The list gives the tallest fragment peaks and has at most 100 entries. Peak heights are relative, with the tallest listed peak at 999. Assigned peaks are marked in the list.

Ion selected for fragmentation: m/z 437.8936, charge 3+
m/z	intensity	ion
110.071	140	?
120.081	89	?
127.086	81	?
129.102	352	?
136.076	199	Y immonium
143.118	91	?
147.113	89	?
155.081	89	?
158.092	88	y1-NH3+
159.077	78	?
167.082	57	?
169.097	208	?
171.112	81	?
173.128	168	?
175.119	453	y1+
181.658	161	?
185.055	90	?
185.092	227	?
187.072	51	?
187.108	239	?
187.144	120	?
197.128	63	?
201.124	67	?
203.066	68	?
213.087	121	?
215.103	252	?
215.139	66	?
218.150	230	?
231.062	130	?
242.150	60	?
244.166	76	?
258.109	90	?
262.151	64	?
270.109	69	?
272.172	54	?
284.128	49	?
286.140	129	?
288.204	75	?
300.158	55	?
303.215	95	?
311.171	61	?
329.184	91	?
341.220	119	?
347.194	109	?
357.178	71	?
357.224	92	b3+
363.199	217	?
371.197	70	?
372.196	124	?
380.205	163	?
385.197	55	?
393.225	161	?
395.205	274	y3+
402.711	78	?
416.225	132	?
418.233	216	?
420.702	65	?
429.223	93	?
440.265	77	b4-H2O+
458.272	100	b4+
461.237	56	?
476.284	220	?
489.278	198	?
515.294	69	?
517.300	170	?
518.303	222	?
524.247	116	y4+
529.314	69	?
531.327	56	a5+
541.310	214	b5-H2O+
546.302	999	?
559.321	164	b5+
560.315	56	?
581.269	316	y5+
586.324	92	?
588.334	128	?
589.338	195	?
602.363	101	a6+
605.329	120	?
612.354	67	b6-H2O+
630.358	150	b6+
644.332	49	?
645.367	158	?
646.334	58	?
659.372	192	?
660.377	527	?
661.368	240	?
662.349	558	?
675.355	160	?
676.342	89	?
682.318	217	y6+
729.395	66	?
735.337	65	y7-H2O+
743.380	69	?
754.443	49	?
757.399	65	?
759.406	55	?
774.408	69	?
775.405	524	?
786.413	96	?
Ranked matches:
  RTVTTATGEGYR (prob. 99%)
Modifications: none
Elemental formula: C54H90N18O20
Matched intensity: 19%
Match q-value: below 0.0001
Taxon: Mycobacterium tuberculosis
Precursor neutral mass: 1310.659 Da
Order not shown by the fragments: R1-V3, G10-Y11
Likely also present: VDAAVAEAK, 2+, precursor 437.24. Ions: 147.113 -> y1+ | 215.103 -> b2+ | 218.150 -> y2+ | 286.140 -> b3+ | 347.194 -> y3+ | 357.178 -> b4+ | 418.233 -> y4+ | 517.300 -> y5+ | 588.334 -> y6+ | 659.372 -> y7+

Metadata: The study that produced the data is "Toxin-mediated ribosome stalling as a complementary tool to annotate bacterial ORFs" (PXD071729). The sample was obtained from Mycobacterium tuberculosis H37Rv. Digest: trypsin. Mass spectrometer: Orbitrap Eclipse.